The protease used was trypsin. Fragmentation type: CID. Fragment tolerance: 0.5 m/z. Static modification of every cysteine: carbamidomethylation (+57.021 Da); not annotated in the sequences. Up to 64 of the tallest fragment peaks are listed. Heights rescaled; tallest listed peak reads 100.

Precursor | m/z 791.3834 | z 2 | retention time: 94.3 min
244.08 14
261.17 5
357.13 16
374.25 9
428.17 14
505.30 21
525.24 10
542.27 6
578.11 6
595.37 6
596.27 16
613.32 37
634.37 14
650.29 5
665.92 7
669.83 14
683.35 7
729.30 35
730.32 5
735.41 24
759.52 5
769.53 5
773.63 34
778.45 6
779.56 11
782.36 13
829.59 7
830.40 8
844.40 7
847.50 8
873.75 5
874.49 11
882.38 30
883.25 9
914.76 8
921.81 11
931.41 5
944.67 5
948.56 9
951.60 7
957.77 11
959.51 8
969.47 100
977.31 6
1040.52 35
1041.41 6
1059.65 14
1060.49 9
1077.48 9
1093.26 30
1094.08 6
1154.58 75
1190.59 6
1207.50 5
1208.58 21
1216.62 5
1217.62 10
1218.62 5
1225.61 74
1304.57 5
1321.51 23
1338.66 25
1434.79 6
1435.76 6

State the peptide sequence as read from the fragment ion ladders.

Converting the precursor at m/z 791.3834 (2+) to neutral mass gives 1580.752 Da.

Series: y; read from: C-terminus; start: water plus a proton (19.018):
y2 261.17: +242.15 = a gap that fits E + L/I, or K/Q + N (order open)
y3 374.25: +113.08 = L/I
y4 505.30: +131.05 = M
y5 634.37: +129.07 = E
y6 735.41: +101.04 = T
y7 882.38: +146.97 = F
y8 969.47: +87.09 = S
y9 1040.52: +71.05 = A
y10 1154.58: +114.06 = N
y11 1225.61: +71.03 = A
y12 1338.66: +113.05 = L/I
Final y -> MH+: 243.10 = a gap that fits D + K/Q, or E + N, or G + W, or R + S (order open)

Reading from the N-terminal end, the b series starts at a proton (1.007):
b2 244.08: +243.07 = a gap that fits D + K/Q, or E + N, or G + W, or R + S (order open)
b3 357.13: +113.05 = L/I
b4 428.17: +71.04 = A
b5 542.27: +114.10 = N
b6 613.32: +71.05 = A
b8 847.50: +234.18 = a gap that fits A + Y, or F + S, or H + P, or M(+15.99) + S (order open)
b9 948.56: +101.06 = T
b10 1077.48: +128.92 = E
b11 1208.58: +131.10 = M
b12 1321.51: +112.93 = L/I
Interval from the last b ion to the full peptide (MH+ less H2O): 242.24 = a gap that fits E + L/I, or K/Q + N (order open)

The steps fix [gap 243.07]LANASFTEML[gap 242.15], where a mass stands for residues that they leave open. Any L could be I.

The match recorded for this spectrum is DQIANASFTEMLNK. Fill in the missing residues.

DQ weighs 243.086, for the gap of 243.07.
NK weighs 242.138, for the gap of 242.15.
Peptide mass: 1580.750 Da (calculated).

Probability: 99%
Ion assignments: 261.17 = y2+, 374.25 = y3+, 505.30 = y4+, 634.37 = y5+, 735.41 = y6+, 882.38 = y7+, 969.47 = y8+, 1040.52 = y9+, 1154.58 = y10+, 1225.61 = y11+, 1338.66 = y12+, 669.83 = y12++, 244.08 = b2+, 357.13 = b3+, 428.17 = b4+, 542.27 = b5+, 613.32 = b6+, 847.50 = b8+, 948.56 = b9+, 1077.48 = b10+, 1208.58 = b11+, 1321.51 = b12+, 951.60 = y8-H2O+, 1207.50 = y11-H2O+, 525.24 = b5-NH3+, 595.37 = b6-H2O+, 596.27 = b6-NH3+, 683.35 = b7-NH3+, 830.40 = b8-NH3+, 931.41 = b9-NH3+, 1190.59 = b11-H2O+, 1304.57 = b12-NH3+, 782.36 = prec-H2O++, 883.25 = y7+ M+1, 1041.41 = y9+ M+1